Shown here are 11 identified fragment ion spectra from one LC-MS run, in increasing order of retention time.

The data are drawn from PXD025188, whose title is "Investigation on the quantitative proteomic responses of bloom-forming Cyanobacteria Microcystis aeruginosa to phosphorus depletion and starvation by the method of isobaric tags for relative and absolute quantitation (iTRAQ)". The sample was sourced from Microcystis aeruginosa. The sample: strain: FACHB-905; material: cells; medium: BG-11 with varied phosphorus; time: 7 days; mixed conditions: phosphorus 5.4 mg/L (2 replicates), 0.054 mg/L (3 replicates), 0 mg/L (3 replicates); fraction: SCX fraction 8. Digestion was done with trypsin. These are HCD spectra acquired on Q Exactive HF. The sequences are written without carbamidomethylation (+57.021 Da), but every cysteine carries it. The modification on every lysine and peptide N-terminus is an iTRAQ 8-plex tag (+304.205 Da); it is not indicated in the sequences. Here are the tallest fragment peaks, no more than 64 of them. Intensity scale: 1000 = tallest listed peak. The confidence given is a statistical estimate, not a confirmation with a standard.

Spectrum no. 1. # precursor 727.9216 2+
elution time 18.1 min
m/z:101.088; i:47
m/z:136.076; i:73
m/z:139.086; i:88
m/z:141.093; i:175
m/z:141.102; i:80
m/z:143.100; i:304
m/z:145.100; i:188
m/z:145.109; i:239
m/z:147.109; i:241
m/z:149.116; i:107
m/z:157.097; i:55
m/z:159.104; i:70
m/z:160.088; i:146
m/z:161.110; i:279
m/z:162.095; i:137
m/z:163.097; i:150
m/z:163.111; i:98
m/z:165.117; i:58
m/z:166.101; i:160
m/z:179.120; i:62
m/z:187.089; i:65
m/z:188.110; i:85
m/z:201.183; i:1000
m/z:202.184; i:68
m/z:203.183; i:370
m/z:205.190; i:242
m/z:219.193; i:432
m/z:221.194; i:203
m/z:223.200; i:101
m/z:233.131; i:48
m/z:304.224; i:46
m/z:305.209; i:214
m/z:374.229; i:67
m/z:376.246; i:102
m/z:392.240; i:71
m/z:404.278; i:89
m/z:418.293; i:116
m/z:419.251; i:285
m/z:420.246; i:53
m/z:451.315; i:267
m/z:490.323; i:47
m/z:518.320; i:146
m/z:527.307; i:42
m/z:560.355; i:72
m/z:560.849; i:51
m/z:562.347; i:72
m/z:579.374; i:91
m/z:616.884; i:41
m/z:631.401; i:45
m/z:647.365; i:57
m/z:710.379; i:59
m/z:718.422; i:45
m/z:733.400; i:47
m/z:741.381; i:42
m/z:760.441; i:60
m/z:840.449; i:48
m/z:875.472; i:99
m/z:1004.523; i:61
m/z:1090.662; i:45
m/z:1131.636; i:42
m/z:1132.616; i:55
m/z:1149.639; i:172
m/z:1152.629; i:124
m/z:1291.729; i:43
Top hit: NVLEDQK at M+1
Confidence in the match: very likely, 85%
Other candidates: none
Formula: C49[13C]14H108N16[15N]2O20 | Calculated mass: 1452.8398 Da | Explained intensity: 17%
Labelled peaks: [(451.315, "y1"), (579.374, "y2"), (419.251, "b1"), (518.320, "b2"), (631.401, "b3"), (760.441, "b4"), (875.472, "b5"), (562.347, "y2-NH3"), (490.323, "a2"), (718.422, "precursor-H2O++"), (305.209, "cleaved tag")]

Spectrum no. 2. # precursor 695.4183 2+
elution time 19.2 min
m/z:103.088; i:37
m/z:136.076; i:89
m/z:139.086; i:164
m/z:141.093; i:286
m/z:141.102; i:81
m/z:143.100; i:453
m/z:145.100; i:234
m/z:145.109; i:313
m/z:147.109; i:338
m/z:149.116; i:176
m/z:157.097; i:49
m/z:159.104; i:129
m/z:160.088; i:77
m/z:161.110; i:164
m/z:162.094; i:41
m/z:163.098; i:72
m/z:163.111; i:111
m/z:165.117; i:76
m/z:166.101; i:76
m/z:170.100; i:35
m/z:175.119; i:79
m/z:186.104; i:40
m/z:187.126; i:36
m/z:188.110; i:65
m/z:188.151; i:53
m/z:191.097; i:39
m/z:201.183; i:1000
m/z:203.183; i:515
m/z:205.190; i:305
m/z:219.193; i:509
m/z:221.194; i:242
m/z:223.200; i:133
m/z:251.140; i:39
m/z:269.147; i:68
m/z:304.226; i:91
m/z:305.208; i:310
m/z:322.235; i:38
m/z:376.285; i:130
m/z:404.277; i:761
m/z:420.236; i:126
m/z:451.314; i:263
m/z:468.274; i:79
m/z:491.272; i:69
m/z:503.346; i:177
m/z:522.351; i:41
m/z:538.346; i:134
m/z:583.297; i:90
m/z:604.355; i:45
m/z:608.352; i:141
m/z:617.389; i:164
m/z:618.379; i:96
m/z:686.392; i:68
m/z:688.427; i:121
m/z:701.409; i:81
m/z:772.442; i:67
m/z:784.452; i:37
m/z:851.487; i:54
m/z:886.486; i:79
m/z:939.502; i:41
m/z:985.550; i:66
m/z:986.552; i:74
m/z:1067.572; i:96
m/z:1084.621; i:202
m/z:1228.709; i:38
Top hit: VVNAYSK at M+1
Confidence in the match: near certain, 99%
Other candidates: none
Formula: C49[13C]14H105N15[15N]2O17 | Calculated mass: 1387.8285 Da | Explained intensity: 26%
Labelled peaks: [(451.314, "y1"), (538.346, "y2"), (701.409, "y3"), (772.442, "y4"), (886.486, "y5"), (985.550, "y6"), (404.277, "b1"), (503.346, "b2"), (617.389, "b3"), (688.427, "b4"), (851.487, "b5"), (376.285, "a1"), (136.076, "imm Y"), (305.208, "cleaved tag"), (986.552, "y6 isotope")]

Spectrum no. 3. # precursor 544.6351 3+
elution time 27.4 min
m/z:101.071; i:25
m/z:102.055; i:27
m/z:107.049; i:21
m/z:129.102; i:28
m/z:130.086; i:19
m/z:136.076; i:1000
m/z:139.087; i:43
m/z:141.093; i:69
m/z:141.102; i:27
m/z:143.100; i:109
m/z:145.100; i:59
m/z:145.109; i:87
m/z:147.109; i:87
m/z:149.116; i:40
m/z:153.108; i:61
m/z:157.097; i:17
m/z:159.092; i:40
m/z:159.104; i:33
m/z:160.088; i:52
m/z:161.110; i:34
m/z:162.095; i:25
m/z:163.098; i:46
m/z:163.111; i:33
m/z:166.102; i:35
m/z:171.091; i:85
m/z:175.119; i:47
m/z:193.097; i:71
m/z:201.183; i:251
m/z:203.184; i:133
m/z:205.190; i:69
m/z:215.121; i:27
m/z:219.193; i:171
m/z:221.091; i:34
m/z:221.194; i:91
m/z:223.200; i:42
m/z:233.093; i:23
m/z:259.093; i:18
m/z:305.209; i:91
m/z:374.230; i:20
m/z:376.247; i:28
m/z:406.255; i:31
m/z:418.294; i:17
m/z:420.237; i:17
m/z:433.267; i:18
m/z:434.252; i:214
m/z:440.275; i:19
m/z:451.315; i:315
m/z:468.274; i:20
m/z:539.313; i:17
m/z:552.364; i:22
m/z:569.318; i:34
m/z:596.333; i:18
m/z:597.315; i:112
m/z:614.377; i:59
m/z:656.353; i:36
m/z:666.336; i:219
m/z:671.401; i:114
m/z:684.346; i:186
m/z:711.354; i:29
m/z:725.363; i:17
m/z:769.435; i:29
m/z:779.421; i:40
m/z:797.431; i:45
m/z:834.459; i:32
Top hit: EYSIYGYK at M+1
Confidence in the match: near certain, 99%
Other candidates: none
Formula: C63[13C]14H115N15[15N]2O21 | Calculated mass: 1629.8864 Da | Explained intensity: 55%
Labelled peaks: [(451.315, "y1"), (614.377, "y2"), (671.401, "y3"), (834.459, "y4"), (434.252, "b1"), (597.315, "b2"), (684.346, "b3"), (797.431, "b4"), (666.336, "b3-H2O"), (779.421, "b4-H2O"), (406.255, "a1"), (569.318, "a2"), (656.353, "a3"), (769.435, "a4"), (193.097, "int. YG-CO"), (221.091, "int. YG"), (102.055, "imm E"), (136.076, "imm Y"), (305.209, "cleaved tag")]

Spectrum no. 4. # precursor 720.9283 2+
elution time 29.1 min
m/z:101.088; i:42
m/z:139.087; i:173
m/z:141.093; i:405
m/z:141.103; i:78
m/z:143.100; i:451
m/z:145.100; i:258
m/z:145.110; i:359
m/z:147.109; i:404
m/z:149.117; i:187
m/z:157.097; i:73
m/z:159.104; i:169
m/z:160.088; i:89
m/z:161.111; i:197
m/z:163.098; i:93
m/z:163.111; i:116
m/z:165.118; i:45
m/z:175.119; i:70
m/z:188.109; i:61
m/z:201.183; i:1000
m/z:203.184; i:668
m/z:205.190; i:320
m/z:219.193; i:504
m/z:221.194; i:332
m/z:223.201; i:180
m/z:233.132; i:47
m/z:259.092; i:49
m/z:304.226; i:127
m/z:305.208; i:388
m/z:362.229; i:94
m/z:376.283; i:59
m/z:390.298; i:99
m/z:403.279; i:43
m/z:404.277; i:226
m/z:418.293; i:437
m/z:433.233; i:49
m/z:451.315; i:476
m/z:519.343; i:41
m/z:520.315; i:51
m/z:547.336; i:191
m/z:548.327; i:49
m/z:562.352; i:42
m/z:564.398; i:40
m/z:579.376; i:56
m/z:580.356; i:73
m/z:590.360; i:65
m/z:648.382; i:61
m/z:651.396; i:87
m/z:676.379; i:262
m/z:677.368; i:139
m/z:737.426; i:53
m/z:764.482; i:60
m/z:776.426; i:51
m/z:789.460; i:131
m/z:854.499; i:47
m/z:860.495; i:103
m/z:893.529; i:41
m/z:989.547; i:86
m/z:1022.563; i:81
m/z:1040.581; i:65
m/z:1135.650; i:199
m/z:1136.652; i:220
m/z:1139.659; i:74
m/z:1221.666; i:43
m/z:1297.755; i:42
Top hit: IEELAEK at M+1
Confidence in the match: near certain, 99%
Other candidates: none
Formula: C50[13C]14H110N14[15N]2O20 | Calculated mass: 1438.8493 Da | Explained intensity: 25%
Labelled peaks: [(451.315, "y1"), (580.356, "y2"), (651.396, "y3"), (764.482, "y4"), (893.529, "y5"), (1022.563, "y6"), (418.293, "b1"), (547.336, "b2"), (676.379, "b3"), (789.460, "b4"), (860.495, "b5"), (989.547, "b6"), (562.352, "y2-H2O"), (390.298, "a1"), (519.343, "a2"), (648.382, "a3"), (305.208, "cleaved tag")]

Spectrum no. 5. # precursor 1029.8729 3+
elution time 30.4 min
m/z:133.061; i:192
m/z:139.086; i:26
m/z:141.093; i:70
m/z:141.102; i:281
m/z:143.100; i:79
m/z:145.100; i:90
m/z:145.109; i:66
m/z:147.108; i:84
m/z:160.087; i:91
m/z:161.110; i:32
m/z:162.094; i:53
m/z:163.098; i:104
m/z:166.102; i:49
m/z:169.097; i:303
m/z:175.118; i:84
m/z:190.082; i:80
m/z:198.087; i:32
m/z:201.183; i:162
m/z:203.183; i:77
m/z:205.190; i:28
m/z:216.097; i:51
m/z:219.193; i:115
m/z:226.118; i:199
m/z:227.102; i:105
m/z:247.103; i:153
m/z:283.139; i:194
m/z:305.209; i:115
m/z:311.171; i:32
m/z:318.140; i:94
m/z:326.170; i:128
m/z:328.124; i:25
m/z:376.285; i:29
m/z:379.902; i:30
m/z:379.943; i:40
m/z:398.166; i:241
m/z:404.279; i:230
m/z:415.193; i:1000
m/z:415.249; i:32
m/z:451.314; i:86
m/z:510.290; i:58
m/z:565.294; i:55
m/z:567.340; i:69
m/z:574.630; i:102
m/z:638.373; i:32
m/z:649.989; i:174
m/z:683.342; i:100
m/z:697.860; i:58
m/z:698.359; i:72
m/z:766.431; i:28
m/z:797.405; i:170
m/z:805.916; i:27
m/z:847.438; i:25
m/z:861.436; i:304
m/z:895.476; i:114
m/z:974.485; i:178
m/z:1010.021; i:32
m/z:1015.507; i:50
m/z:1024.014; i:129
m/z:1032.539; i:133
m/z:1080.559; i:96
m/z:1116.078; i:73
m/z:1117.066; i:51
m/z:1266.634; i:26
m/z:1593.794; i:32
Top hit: VYAGAEHPHQAQQPEVLAINTIPAGGN at M+1
Confidence in the match: very likely, 90%
Other candidates: VYAGAEHPHQAQQPEVLAIN[+0.9840]TIPAGGN [long shot, 5%]
A deamidated peptide is hard to tell from a heavier isotope of the unmodified one.
Formula: C129[13C]7H212N39[15N]O42 | Calculated mass: 3085.5888 Da | Explained intensity: 72%
Labelled peaks, assuming the first: [(133.061, "y1"), (190.082, "y2"), (247.103, "y3"), (318.140, "y4"), (415.193, "y5"), (404.279, "b1"), (567.340, "b2"), (638.373, "b3"), (766.431, "b5"), (895.476, "b6"), (1032.539, "b7"), (565.294, "b8++"), (1266.634, "b9"), (697.860, "b10++"), (1593.794, "b12"), (797.405, "b12++"), (861.436, "b13++"), (974.485, "b15++"), (1024.014, "b16++"), (1080.559, "b17++"), (1116.078, "b18++"), (398.166, "y5-NH3"), (1015.507, "b16-NH3++"), (376.285, "a1"), (141.102, "int. PA-CO"), (169.097, "int. PA"), (198.087, "int. NT-H2O"), (216.097, "int. NT"), (226.118, "int. QP"), (227.102, "int. PE"), (283.139, "int. PAGG"), (326.170, "int. PEV"), (510.290, "int. PEVLA"), (305.209, "cleaved tag"), (698.359, "b10++ isotope")]

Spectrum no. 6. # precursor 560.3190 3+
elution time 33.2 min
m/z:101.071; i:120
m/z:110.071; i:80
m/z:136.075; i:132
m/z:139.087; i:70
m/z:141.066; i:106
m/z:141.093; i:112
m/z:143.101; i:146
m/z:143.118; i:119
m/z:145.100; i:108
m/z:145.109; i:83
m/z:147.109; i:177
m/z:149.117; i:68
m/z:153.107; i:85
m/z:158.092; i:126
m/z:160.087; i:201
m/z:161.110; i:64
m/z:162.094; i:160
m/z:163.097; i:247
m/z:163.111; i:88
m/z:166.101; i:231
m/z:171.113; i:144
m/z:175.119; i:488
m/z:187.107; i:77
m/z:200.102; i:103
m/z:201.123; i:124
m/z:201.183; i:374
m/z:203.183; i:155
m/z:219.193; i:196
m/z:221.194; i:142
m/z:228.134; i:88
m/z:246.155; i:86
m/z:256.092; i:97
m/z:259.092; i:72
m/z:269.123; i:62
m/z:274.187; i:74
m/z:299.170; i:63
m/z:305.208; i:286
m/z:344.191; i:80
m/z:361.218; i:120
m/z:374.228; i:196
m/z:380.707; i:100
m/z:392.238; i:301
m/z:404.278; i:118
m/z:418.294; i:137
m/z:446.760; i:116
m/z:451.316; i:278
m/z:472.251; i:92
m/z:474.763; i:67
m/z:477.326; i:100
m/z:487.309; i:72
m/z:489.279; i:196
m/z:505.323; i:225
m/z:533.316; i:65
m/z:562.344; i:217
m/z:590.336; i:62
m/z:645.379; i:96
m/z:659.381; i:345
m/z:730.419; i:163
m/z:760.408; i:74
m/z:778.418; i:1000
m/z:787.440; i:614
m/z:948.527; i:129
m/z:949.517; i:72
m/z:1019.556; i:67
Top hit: SLGTDIGAVAQSVR at M+1
Confidence in the match: near certain, 99%
Other candidates: none
Formula: C64[13C]7H124N21[15N]O24 | Calculated mass: 1676.9364 Da | Explained intensity: 52%
Labelled peaks: [(175.119, "y1"), (274.187, "y2"), (361.218, "y3"), (489.279, "y4"), (659.381, "y6"), (730.419, "y7"), (787.440, "y8"), (392.238, "b1"), (505.323, "b2"), (562.344, "b3"), (778.418, "b5"), (948.527, "b7"), (1019.556, "b8"), (158.092, "y1-NH3"), (344.191, "y3-NH3"), (472.251, "y4-NH3"), (487.309, "b2-H2O"), (645.379, "b4-H2O"), (760.408, "b5-H2O"), (477.326, "a2"), (143.118, "int. LG-CO"), (171.113, "int. LG"), (187.107, "int. SV"), (200.102, "int. AQ"), (228.134, "int. GAV"), (299.170, "int. VAQ"), (101.071, "imm Q")]

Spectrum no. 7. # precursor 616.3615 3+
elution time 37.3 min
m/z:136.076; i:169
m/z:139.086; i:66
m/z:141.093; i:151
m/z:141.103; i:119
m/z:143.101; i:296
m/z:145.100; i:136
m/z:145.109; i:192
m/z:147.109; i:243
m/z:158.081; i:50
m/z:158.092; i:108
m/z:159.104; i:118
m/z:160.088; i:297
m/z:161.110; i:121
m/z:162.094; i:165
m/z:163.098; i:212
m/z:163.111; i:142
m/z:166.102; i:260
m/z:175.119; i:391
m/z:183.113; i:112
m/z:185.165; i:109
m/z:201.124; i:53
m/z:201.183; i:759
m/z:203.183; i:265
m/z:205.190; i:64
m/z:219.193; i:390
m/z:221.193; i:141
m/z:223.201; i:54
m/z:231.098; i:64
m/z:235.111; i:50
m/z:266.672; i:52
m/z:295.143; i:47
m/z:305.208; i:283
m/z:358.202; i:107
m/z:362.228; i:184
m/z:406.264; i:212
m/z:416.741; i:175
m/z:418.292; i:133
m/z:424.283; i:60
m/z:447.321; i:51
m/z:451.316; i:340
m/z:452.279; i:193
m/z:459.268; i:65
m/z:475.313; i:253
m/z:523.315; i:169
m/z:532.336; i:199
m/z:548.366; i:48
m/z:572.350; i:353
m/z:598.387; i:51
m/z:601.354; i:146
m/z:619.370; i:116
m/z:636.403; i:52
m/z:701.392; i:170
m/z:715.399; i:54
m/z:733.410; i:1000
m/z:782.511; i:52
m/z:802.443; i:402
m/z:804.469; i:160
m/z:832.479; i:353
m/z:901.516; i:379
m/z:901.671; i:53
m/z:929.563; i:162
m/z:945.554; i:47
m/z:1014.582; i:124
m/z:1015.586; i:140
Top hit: GLGSNVIVTEINAVR at M+1
Confidence in the match: near certain, 99%
Other candidates: none
Formula: C73[13C]7H140N23[15N]O25 | Calculated mass: 1845.0627 Da | Explained intensity: 39%
Labelled peaks: [(175.119, "y1"), (459.268, "y4"), (572.350, "y5"), (701.392, "y6"), (802.443, "y7"), (901.516, "y8"), (1014.582, "y9"), (362.228, "b1"), (475.313, "b2"), (532.336, "b3"), (619.370, "b4"), (733.410, "b5"), (832.479, "b6"), (945.554, "b7"), (158.092, "y1-NH3"), (601.354, "b4-H2O"), (715.399, "b5-H2O"), (447.321, "a2"), (1015.586, "y9 isotope")]

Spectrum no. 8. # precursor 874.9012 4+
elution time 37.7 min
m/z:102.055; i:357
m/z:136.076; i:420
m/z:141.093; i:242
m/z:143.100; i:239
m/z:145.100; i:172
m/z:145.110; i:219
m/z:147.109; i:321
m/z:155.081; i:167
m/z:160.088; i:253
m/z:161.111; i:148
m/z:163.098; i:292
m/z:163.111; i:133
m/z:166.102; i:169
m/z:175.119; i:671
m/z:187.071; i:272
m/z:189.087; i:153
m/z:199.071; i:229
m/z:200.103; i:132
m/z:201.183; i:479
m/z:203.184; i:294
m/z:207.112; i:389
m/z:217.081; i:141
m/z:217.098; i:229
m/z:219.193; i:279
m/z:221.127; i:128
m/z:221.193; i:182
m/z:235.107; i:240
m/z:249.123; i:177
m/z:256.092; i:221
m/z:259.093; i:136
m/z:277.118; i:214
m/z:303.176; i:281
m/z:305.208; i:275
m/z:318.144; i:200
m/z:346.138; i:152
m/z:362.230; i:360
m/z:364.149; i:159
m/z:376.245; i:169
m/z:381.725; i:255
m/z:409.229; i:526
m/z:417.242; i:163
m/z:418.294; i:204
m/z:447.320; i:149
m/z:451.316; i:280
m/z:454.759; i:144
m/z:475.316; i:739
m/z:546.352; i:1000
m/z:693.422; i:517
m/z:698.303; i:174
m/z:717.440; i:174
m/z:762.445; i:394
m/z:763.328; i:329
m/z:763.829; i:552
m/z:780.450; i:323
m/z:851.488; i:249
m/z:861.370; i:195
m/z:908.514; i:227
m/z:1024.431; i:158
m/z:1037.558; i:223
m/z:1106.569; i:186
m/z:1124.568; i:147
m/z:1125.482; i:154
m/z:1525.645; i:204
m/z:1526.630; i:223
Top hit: GLAFSAGESFESTFSEPGTYTYYCEPHR at M+2
Confidence in the match: near certain, 99%
Other candidates: none
Formula: C150[13C]7H220N37[15N]O51S | Calculated mass: 3493.5716 Da | Explained intensity: 65%
Labelled peaks: [(175.119, "y1"), (409.229, "y3"), (698.303, "y5"), (861.370, "y6"), (1024.431, "y7"), (1125.482, "y8"), (362.230, "b1"), (475.316, "b2"), (546.352, "b3"), (693.422, "b4"), (780.450, "b5"), (851.488, "b6"), (908.514, "b7"), (1037.558, "b8"), (1124.568, "b9"), (1525.645, "y12-H2O"), (1526.630, "y12-NH3"), (763.328, "y12-H2O++"), (763.829, "y12-NH3++"), (762.445, "b5-H2O"), (1106.569, "b9-H2O"), (447.320, "a2"), (155.081, "int. PG"), (187.071, "int. GE"), (189.087, "int. ST"), (199.071, "int. ES-H2O"), (207.112, "int. FS-CO"), (217.081, "int. ES"), (217.098, "int. FS-H2O"), (221.127, "int. TF-CO"), (235.107, "int. FS"), (249.123, "int. TF"), (277.118, "int. FE"), (346.138, "int. ESF-H2O"), (364.149, "int. ESF"), (102.055, "imm E"), (136.076, "imm Y")]

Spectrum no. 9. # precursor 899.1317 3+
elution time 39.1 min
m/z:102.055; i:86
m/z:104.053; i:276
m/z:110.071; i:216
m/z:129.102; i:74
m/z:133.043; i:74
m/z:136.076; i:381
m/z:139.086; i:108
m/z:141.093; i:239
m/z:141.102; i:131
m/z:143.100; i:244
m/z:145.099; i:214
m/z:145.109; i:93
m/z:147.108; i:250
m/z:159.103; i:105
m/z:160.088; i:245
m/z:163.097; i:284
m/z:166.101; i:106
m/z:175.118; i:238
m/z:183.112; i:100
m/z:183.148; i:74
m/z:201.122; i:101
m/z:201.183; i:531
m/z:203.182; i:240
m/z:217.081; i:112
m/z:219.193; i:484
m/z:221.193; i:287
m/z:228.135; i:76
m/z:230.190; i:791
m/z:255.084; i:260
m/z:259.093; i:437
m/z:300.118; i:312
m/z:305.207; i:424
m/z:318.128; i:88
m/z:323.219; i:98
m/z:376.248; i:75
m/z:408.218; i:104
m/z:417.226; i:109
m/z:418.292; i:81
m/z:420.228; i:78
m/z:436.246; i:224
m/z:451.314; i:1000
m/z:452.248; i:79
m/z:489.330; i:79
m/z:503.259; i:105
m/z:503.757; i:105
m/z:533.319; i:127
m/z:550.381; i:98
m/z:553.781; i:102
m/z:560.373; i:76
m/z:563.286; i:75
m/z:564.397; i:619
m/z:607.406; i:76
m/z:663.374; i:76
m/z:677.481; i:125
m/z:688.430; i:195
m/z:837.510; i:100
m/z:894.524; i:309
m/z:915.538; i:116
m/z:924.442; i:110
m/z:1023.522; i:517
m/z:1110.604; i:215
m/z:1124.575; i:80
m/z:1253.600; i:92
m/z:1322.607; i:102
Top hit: MLNCTVTESMISEGCILK at M+1
Confidence in the match: near certain, 99%
Other candidates: none
Formula: C99[13C]14H196N28[15N]2O36S4 | Calculated mass: 2693.3722 Da | Explained intensity: 37%
Labelled peaks: [(451.314, "y1"), (564.397, "y2"), (677.481, "y3"), (837.510, "y4"), (894.524, "y5"), (1110.604, "y7"), (436.246, "b1"), (663.374, "b3"), (924.442, "b5"), (1023.522, "b6"), (1124.575, "b7"), (1253.600, "b8"), (1322.607, "b9-H2O"), (300.118, "int. TES-H2O"), (318.128, "int. TES"), (102.055, "imm E"), (104.053, "imm M"), (133.043, "imm C(cam)"), (305.207, "cleaved tag")]

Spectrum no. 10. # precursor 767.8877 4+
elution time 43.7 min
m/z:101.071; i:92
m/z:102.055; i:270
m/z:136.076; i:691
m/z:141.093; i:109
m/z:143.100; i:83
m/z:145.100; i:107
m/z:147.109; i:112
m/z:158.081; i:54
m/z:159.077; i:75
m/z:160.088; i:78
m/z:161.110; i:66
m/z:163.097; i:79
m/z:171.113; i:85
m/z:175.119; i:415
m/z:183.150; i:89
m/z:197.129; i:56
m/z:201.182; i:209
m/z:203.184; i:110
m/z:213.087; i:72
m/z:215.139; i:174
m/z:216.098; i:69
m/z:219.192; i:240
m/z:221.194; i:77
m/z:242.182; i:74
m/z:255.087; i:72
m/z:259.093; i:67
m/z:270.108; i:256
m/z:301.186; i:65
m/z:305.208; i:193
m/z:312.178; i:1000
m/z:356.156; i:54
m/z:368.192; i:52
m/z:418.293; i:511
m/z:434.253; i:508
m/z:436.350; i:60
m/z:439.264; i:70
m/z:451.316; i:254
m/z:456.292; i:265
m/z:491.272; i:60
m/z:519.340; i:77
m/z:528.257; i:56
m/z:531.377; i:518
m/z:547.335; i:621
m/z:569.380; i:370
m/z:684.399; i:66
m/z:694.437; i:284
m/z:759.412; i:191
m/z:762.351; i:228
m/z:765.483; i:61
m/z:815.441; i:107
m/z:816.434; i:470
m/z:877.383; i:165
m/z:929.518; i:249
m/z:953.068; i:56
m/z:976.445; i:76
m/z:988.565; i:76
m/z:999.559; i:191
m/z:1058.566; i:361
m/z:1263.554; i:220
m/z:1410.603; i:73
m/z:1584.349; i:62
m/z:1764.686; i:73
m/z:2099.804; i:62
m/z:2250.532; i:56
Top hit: ELPDGLEITGGTGLFGTEVDSFTDHR at M+1
Confidence in the match: near certain, 99%
Other candidates: none
Formula: C127[13C]7H207N34[15N]O47 | Calculated mass: 3066.5089 Da | Explained intensity: 49%
Labelled peaks: [(175.119, "y1"), (312.178, "y2"), (528.257, "y4"), (762.351, "y6"), (877.383, "y7"), (976.445, "y8"), (1263.554, "y11"), (1410.603, "y12"), (434.253, "b1"), (547.335, "b2"), (759.412, "b4"), (816.434, "b5"), (929.518, "b6"), (1058.566, "b7"), (519.340, "a2"), (159.077, "int. TG"), (171.113, "int. GL"), (197.129, "int. IT-H2O"), (213.087, "int. PD"), (215.139, "int. IT"), (216.098, "int. TGG"), (270.108, "int. PDG"), (102.055, "imm E")]

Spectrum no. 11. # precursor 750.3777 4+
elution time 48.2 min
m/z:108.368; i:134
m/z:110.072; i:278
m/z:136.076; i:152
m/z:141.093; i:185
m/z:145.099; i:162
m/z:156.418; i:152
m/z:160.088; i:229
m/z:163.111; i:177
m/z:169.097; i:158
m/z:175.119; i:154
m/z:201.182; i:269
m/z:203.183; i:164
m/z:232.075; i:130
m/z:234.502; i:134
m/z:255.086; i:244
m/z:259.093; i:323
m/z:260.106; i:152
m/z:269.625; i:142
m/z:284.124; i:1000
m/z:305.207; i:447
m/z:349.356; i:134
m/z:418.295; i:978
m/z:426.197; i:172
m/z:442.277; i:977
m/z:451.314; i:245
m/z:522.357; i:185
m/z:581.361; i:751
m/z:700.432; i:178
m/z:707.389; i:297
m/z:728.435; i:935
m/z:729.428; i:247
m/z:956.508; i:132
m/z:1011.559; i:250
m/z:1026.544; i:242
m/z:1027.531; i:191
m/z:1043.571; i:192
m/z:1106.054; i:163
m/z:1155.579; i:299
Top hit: LYFPADAAQMTACVEATFHQPGLR
Confidence in the match: very likely, 90%
Other candidates: none
Formula: C127[13C]7H204N35[15N]O38S2 | Calculated mass: 2997.4784 Da | Explained intensity: 63%
Labelled peaks: [(175.119, "y1"), (442.277, "y4"), (707.389, "y6"), (1026.544, "y9"), (1155.579, "y10"), (418.295, "b1"), (581.361, "b2"), (728.435, "b3"), (1011.559, "b6"), (700.432, "a3"), (169.097, "int. PA"), (232.075, "int. AC"), (260.106, "int. QM"), (284.124, "int. PAD"), (426.197, "int. PADAA"), (110.072, "imm H"), (136.076, "imm Y")]